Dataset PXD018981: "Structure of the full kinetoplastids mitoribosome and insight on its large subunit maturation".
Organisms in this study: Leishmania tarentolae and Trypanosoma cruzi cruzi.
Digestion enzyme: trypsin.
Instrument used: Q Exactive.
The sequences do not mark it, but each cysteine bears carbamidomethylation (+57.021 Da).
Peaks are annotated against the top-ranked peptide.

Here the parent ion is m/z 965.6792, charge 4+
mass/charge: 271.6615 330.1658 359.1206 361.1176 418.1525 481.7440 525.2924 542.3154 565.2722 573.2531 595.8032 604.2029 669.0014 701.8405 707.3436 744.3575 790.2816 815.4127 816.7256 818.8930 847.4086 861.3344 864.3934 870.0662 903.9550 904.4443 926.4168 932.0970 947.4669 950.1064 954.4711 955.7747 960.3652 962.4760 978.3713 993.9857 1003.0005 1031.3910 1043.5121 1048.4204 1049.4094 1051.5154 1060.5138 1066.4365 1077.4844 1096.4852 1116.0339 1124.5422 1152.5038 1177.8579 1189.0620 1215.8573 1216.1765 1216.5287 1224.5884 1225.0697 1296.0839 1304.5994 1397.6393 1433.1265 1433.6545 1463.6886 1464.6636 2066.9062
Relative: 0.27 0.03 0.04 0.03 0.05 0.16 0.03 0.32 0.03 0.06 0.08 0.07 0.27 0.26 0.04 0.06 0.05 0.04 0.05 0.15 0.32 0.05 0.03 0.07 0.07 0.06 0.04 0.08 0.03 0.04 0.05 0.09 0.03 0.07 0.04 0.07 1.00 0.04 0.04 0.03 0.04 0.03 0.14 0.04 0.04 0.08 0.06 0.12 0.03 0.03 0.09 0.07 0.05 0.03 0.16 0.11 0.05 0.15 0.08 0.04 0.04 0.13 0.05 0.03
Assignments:
mz,ion
542.3154,y(4)
271.6615,y(4)^2+
962.4760,y(8)
481.7440,y(8)^2+
595.8032,y(10)^2+ +LD
701.8405,y(12)^2+ +PD
818.8930,y(14)^2+ +PH
847.4086,y(15)^2+ +G
565.2722,y(15)^3+
903.9550,y(16)^2+ +L
954.4711,y(17)^2+ +T
1003.0005,y(18)^2+ +P
669.0014,y(18)^3+
1060.5138,y(19)^2+ +D
707.3436,y(19)^3+
1124.5422,y(20)^2+ +Q
1189.0620,y(21)^2+ +E
1224.5884,y(22)^2+ +A
816.7256,y(22)^3+
1304.5994,y(23)^2+ +C
870.0662,y(23)^3+
1397.6393,y(24)^2+ +W
932.0970,y(24)^3+
955.7747,y(25)^3+ +A
1077.4844,y(28)^3+ +DSY
1096.4852,y(29)^3+ +G
1215.8573,y(32)^3+ +DNE
330.1658,b(3) +TLD
573.2531,b(5) +NE
1066.4365,b(10)
525.2924,y(4)-NH3
993.9857,y(18)-H2O^2+
1051.5154,y(19)-H2O^2+
1116.0339,y(20)-NH3^2+
1296.0839,y(23)-NH3^2+
978.3713,b(9)-NH3
1048.4204,b(10)-H2O
1049.4094,b(10)-NH3
359.1206,int DNE
361.1176,int CAE
418.1525,int AWC
Potential peptides:
1. TLDNEGDSYAWCAEQDPTLGPHPDLDASFDPNRR: almost certain
Elemental formula: C164H239N47O60S | Error: +1.6 ppm | Intensity explained: 82% | Bonds covered: 20 of 33 | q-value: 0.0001 | Stretches of unproven order: T1-L2, N4-E5, D7-Y9, P21-H22, P23-D24, L25-D26, A27-D30, P31-R34